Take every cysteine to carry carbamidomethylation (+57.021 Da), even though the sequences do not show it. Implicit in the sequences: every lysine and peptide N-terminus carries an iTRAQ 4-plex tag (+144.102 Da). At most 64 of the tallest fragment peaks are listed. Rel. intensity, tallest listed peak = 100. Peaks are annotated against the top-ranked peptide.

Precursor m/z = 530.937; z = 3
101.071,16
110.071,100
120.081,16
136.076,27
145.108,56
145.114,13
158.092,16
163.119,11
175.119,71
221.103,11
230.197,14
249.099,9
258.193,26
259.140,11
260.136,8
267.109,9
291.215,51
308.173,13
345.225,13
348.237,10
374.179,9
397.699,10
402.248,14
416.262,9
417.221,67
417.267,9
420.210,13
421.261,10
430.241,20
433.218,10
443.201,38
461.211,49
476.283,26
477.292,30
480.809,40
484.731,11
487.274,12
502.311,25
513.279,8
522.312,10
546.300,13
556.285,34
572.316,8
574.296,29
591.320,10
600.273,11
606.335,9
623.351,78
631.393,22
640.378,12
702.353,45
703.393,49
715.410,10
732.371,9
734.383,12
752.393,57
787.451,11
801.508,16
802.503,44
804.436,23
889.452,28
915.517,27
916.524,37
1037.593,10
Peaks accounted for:
| m/z | ion |
|---|---|
| 175.12 | y1 +R |
| 476.28 | y4 +SLT |
| 623.35 | y5 +F |
| 752.39 | y6 +E |
| 889.45 | y7 +H |
| 260.14 | b1 +D |
| 374.18 | b2 +N |
| 461.21 | b3 +S |
| 574.30 | b4 +I |
| 702.35 | b5 +Q |
| 420.21 | b6(2+) +H |
| 484.73 | b7(2+) +E |
| 158.09 | y1-17 |
| 259.14 | y2-17 |
| 734.38 | y6-18 |
| 443.20 | b3-18 |
| 556.29 | b4-18 |
| 433.22 | a3 |
| 546.30 | a4 |
| 249.10 | internal HE-18 |
| 267.11 | internal HE |
| 101.07 | Imm-Q |
| 110.07 | Imm-H |
| 120.08 | Imm-F |
| 145.11 | whole tag |
Proposed sequence: DNSIQHEFSLTR
Reliability: high
Monoisotopic mass: 1589.7920 Da
Intensity explained: 50%
Bonds covered: 9 of 11
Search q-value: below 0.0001
Protein match: Thy-1 membrane glycoprotein (Thy1, P01831)
Taxon: Mus musculus
Order not fixed by the main ion series: S9-T11

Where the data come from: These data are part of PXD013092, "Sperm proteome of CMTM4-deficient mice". The origin of the sample is Mus musculus. Recorded for this sample: material: sperm; itraq mix: Cmtm4 knockout and wild type. Digested with trypsin. The data come from Q Exactive.